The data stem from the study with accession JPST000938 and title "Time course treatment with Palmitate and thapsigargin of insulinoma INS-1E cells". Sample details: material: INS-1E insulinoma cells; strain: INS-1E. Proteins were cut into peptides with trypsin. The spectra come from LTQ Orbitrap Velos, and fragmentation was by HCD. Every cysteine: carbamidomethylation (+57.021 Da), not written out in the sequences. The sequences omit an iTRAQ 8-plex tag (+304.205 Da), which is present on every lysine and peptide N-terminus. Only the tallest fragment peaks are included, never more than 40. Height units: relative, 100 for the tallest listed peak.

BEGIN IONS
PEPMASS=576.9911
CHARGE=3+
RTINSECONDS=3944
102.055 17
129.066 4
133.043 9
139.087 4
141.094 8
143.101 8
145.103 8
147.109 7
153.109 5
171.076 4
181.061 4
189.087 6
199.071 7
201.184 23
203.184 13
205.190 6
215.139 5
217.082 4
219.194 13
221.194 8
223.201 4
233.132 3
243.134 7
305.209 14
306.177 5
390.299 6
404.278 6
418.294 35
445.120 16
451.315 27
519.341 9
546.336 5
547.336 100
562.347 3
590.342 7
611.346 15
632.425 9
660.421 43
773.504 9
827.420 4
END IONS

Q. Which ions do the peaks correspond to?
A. 451.315 y1; 611.346 y2; 306.177 y2^2; 827.420 y4; 418.294 b1; 547.336 b2; 660.421 b3; 773.504 b4; 390.299 a1; 519.341 a2; 632.425 a3; 189.087 int. ES-CO; 199.071 int. ES-H2O; 215.139 int. EI-CO; 217.082 int. ES; 243.134 int. EI; 102.055 imm E; 133.043 imm C(cam); 305.209 tag ion

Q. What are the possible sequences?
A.
1) IEILESECK [0.99]